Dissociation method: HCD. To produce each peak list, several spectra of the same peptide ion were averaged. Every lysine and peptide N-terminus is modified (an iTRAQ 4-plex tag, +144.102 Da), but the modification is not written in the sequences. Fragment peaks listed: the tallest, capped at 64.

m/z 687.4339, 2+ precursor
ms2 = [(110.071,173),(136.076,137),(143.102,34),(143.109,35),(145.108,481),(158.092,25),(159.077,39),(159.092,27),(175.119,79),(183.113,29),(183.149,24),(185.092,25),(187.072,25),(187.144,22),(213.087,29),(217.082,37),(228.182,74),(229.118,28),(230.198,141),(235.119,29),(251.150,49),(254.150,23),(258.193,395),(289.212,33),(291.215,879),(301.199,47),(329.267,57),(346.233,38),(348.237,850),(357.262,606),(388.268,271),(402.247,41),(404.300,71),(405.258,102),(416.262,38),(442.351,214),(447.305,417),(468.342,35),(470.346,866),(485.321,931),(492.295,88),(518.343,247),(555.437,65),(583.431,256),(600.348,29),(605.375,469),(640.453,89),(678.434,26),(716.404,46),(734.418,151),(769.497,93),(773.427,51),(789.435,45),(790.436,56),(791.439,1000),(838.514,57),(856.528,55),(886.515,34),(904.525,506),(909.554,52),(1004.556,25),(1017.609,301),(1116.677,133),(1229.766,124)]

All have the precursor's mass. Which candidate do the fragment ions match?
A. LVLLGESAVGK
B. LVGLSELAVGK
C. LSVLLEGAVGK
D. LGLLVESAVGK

Candidate A. Matched b and y ions: 17 for A, 9 for B, 7 for C and 11 for D.

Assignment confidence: 99%
Assigned peaks: 145.11 -> cleaved tag; 159.08 -> int SA; 187.07 -> int GE; 217.08 -> int ES; 230.20 -> a1; 258.19 -> b1; 291.22 -> y1; 329.27 -> a2; 348.24 -> y2; 357.26 -> b2; 442.35 -> a3; 447.31 -> y3; 470.35 -> b3; 518.34 -> y4; 555.44 -> a4; 583.43 -> b4; 605.38 -> y5; 640.45 -> b5; 678.43 -> precursor-H2O++; 716.40 -> y6-H2O; 734.42 -> y6; 769.50 -> b6; 773.43 -> y7-H2O; 791.44 -> y7; 838.51 -> b7-H2O; 856.53 -> b7; 886.52 -> y8-H2O; 904.53 -> y8; 909.55 -> b8-H2O; 1017.61 -> y9; 1116.68 -> y10